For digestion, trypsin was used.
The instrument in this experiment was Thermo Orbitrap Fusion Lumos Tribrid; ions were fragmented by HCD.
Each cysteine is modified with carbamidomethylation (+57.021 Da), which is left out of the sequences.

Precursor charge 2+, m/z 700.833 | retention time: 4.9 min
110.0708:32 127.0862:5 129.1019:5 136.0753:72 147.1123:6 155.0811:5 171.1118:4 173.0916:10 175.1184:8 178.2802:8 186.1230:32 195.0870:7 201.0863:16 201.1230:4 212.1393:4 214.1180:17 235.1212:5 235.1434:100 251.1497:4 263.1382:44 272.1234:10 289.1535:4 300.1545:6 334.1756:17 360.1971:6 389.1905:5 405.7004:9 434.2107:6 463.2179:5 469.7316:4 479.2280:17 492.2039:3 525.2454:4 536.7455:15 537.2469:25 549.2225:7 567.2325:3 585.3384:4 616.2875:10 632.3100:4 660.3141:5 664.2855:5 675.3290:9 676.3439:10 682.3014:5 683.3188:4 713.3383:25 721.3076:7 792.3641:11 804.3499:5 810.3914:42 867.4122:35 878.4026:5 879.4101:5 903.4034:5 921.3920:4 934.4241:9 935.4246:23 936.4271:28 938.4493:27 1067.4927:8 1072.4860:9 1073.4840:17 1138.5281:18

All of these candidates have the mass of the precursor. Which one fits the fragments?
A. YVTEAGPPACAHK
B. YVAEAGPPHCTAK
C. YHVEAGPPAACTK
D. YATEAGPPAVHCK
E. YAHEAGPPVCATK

Choice B, YVAEAGPPHCTAK. b and y ion matches: 4 for A, 15 for B, 2 for C, 1 for D and 2 for E.

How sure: 0.99
Labelled peaks: 110.0708 -> H immonium, 127.0862 -> internal GP-CO, 129.1019 -> y_1-H2O+, 136.0753 -> Y immonium, 147.1123 -> y_1+, 155.0811 -> internal GP, 171.1118 -> internal VA, 173.0916 -> internal TA, 201.0863 -> internal AE, 201.1230 -> y_2-NH3+, 235.1434 -> a_2+, 263.1382 -> b_2+, 272.1234 -> internal AEA, 300.1545 -> internal VAE, 334.1756 -> b_3+, 389.1905 -> internal GPPH, 405.7004 -> y_7++, 434.2107 -> y_8++, 463.2179 -> b_4+, 469.7316 -> y_9++, 479.2280 -> y_4+, 492.2039 -> internal PPHC, 525.2454 -> y_10-H2O++, 567.2325 -> internal PHCTA, 616.2875 -> y_5+, 664.2855 -> internal PPHCTA, 713.3383 -> y_6+, 810.3914 -> y_7+, 867.4122 -> y_8+, 938.4493 -> y_9+, 1067.4927 -> y_10+, 1138.5281 -> y_11+